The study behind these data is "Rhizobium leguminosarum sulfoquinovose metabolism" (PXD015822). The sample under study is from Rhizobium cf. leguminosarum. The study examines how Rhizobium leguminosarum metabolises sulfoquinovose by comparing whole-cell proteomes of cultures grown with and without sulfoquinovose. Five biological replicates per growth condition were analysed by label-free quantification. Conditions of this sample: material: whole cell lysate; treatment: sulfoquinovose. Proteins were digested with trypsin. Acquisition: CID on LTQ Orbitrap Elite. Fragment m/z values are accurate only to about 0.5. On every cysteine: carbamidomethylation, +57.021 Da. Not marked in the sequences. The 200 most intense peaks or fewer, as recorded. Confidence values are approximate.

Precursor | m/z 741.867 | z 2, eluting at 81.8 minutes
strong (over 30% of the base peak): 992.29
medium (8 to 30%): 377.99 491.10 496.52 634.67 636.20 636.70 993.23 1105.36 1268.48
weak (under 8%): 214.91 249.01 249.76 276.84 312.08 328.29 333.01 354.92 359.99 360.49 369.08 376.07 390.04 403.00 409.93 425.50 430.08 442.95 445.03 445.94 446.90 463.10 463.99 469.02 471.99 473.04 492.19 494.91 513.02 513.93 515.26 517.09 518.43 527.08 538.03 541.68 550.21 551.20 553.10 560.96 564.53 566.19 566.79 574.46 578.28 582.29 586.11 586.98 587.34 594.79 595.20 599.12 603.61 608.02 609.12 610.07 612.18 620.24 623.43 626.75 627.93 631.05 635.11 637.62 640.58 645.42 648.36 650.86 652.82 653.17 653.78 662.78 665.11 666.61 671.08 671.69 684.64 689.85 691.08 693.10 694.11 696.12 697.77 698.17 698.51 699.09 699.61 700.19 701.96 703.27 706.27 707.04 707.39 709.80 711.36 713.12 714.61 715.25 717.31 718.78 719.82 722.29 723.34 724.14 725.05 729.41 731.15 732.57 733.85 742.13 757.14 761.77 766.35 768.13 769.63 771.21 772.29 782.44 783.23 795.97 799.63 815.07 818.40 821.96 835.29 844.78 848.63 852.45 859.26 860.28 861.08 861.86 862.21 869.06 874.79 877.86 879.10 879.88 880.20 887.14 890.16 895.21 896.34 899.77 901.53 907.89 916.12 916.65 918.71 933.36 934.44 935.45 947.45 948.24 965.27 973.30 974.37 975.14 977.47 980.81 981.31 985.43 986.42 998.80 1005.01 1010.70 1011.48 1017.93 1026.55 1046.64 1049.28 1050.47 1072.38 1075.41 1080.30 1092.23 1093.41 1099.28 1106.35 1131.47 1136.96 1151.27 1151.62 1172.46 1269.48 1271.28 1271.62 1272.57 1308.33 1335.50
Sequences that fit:
- TLYLPETDFPMR: 0.99
Modified residues: none; Calculated mass: 1481.7225 Da; Explained intensity: 49%; Backbone bonds with an ion: 7 of 11; Observed mass: 1481.719 Da; Order not shown by the fragments: T1-L2, E6-T7, P10-R12
Peak assignments: 359.99: b3-H2O; 377.99: b3; 403.00: y3; 463.10: a4; 473.04: b4-H2O; 491.10: b4; 492.19: b4 iso1; 496.52: y8++; 550.21: y4; 551.20: y4 iso1; 553.10: y9++; 634.67: y10++; 665.11: y5; 895.21: y7; 896.34: y7 iso1; 933.36: b8; 934.44: b8 iso1; 992.29: y8; 993.23: y8 iso1; 1080.30: b9; 1105.36: y9; 1106.35: y9 iso1; 1268.48: y10; 1269.48: y10 iso1